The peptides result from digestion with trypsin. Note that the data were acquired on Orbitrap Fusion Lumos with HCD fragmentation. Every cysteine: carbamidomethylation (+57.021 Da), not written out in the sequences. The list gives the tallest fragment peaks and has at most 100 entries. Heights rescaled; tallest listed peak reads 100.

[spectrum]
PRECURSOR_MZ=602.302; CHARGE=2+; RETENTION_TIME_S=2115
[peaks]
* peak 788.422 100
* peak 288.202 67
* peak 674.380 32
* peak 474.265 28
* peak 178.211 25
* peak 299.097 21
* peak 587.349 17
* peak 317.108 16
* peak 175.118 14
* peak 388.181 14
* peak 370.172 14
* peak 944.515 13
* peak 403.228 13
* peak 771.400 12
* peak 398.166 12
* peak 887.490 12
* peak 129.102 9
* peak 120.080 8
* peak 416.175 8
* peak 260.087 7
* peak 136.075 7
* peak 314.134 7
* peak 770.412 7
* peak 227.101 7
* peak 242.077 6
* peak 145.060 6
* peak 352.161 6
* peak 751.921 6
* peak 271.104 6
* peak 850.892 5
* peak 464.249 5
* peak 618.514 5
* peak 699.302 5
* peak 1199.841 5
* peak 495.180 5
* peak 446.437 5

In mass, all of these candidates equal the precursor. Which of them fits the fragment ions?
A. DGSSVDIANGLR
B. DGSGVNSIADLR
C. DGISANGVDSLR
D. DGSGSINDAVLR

Choice B (DGSGVNSIADLR).

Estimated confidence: 99%
Peak annotations:
788.422 y7
288.202 y2
674.380 y6
474.265 y4
299.097 b4-H2O
587.349 y5
317.108 b4
175.118 y1
388.181 a5
944.515 y9
403.228 y3
771.400 y7-NH3
398.166 b5-H2O
887.490 y8
416.175 b5
260.087 b3
770.412 y7-H2O
242.077 b3-H2O
145.060 a2
464.249 y9-NH3²⁺